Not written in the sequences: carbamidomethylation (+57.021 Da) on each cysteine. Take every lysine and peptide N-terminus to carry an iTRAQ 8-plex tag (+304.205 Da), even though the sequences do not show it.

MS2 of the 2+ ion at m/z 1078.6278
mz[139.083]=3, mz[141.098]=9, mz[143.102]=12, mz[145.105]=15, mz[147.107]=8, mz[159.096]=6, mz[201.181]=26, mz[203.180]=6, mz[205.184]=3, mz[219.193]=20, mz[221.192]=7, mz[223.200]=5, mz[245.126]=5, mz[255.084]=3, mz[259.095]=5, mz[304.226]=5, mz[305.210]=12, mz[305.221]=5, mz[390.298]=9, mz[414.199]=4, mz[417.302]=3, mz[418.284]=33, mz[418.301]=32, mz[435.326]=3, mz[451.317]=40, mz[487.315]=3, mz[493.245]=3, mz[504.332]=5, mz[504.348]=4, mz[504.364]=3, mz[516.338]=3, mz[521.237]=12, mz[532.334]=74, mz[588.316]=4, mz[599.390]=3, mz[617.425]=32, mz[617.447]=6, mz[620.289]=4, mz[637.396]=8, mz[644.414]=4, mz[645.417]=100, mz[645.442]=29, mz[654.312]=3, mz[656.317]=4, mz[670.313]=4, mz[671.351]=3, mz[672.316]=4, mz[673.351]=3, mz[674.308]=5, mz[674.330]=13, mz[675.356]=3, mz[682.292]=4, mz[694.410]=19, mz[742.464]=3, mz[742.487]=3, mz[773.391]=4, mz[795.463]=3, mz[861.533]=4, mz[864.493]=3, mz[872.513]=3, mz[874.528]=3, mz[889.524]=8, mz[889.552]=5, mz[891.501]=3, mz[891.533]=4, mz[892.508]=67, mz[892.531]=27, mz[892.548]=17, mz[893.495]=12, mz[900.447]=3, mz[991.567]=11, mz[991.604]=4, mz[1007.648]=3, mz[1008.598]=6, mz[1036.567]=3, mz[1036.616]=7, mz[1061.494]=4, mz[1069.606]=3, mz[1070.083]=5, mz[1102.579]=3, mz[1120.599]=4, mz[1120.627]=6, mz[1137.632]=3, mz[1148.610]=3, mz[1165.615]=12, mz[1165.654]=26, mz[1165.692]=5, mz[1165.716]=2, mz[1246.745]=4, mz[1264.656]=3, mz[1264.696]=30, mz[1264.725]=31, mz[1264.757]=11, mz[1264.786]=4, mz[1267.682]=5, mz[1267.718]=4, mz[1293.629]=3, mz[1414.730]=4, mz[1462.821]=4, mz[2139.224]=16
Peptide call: LNLPFFEVPTGWK (confidence 99%)
Mods: only the fixed ones
Monoisotopic mass: 2155.2291 Da
Source protein: phosphoglucomutase (alpha-D-glucose-1,6-bisphosphate-dependent) (DS421_19g675230, A0A6B9VF09)
Protein positions: 410-422
Taxon: Arachis hypogaea
Observed mass: 2155.241 Da
Order not shown by the fragments: none
Assignments: 305.210 (intact tag), 390.298 (a1), 418.301 (b1), 451.317 (y1), 504.348 (a2), 521.237 (internal-PFFE), 532.334 (b2), 617.425 (a3), 637.396 (y2), 645.417 (b3), 694.410 (y3), 742.487 (b4), 795.463 (y4), 872.513 (b5-NH3), 889.552 (b5), 892.531 (y5), 991.604 (y6), 1036.616 (b6), 1069.606 (p-H2O^2), 1120.627 (y7), 1148.610 (b7-NH3), 1165.654 (b7), 1264.725 (b8), 1267.682 (y8), 1462.821 (b10)

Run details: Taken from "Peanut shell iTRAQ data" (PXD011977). Source species: Arachis hypogaea. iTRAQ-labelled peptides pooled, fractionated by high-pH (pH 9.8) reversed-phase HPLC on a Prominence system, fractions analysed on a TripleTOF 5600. Sample details: run type: fraction series; material: shell; extract: high-pH reversed-phase peptide fraction; itraq channels: mixed treatment conditions. Cleavage enzyme: trypsin. Instrument | TripleTOF 5600.